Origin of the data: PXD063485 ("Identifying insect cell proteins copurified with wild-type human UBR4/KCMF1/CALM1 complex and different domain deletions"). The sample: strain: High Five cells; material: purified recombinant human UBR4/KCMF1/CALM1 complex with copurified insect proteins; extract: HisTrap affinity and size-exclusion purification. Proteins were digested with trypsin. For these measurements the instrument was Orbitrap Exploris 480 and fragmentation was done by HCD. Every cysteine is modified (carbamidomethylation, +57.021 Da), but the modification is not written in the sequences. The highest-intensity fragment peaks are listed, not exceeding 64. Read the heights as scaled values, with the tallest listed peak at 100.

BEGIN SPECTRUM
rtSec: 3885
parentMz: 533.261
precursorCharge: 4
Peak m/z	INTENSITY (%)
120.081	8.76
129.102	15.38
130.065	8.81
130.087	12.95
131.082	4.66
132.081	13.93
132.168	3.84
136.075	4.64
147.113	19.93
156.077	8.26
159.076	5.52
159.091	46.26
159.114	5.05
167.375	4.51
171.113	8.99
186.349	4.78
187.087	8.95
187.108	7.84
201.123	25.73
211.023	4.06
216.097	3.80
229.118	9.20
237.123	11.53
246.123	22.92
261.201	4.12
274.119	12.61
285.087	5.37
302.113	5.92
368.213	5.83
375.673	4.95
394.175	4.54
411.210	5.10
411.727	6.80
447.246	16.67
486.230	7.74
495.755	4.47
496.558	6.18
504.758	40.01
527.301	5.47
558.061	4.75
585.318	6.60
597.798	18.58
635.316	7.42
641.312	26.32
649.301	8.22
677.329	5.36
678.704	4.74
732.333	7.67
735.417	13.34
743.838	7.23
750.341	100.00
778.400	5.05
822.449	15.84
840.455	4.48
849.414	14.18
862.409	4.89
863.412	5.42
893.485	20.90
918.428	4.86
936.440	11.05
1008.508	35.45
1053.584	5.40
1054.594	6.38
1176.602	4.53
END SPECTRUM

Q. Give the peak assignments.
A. {"750.341": "b6", "159.091": "immonium W", "504.758": "y9 2+", "1008.508": "y9", "641.312": "y11 2+", "246.123": "internal SW-CO", "893.485": "y8", "147.113": "y1", "597.798": "y10 2+", "447.246": "y8 2+", "822.449": "y7", "129.102": "y1-H2O", "849.414": "b7", "735.417": "y6", "130.087": "y1-NH3", "274.119": "internal SW", "237.123": "a2", "936.440": "b8", "120.081": "immonium F", "187.108": "internal VS", "486.230": "internal RVDD", "732.333": "b6-H2O", "635.316": "b5", "411.727": "y7 2+", "302.113": "internal WD", "368.213": "y6 2+", "159.076": "internal AS", "159.114": "internal VS-CO", "375.673": "b6 2+", "918.428": "b8-H2O", "131.082": "internal AS-CO", "136.075": "immonium Y", "495.755": "y9-H2O 2+"}

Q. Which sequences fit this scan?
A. {"TYRVDDVSWDASPRSTFK": "very high, 99%"}

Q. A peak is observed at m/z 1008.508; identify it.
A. Identity of m/z 1008.508: y9 - the last 9 residues (DASPRSTFK), charge 1+.

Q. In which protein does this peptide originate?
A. Piwi-like protein Siwi (LOC113497222, A0A7E5VWI4), residues 358 to 375.

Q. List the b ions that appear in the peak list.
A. b5, b6, b7 and b8.

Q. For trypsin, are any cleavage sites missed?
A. Missed after R3 and R14; count 2.